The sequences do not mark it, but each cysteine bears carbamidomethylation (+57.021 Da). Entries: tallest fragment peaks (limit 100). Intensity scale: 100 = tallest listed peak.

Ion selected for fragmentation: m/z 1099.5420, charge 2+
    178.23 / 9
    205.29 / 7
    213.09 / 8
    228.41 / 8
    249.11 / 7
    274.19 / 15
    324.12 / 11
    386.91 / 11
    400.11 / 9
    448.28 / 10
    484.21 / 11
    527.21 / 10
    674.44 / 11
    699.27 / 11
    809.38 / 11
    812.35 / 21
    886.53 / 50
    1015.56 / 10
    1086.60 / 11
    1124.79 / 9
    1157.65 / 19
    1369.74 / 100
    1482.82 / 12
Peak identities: y(4)+ 448.28, y(6)+ +II 674.44, y(8)+ +PD 886.53, y(9)+ +E 1015.56, y(10)+ +A 1086.60, y(11)+ +A 1157.65, y(13)+ +PD 1369.74, y(14)+ +L 1482.82, b(2)-NH3+ 213.09, b(5)-H2O+ 527.21, b(7)-NH3+ 699.27, b(8)-NH3+ 812.35, internal PDAAE 484.21
Possible sequences:
1. QTEEGGNLPDAAEPDIISTIK (90%)
Molecular formula: C93H152N24O37 | Intensity explained: 74% | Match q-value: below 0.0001 | Measured neutral mass: 2197.069 Da | Stretches of unproven order: Q1-N7, P9-D10, P14-D15, S18-K21

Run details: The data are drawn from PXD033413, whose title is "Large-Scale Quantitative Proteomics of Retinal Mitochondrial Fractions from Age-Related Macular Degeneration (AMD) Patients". organism=Homo sapiens. Sample details: material: retinal pigment epithelium, organelle-enriched fraction; clinical group: early AMD (Minnesota Grading System stage 2). Peptides were generated by digestion with trypsin. The measurements were made on Orbitrap Fusion Lumos.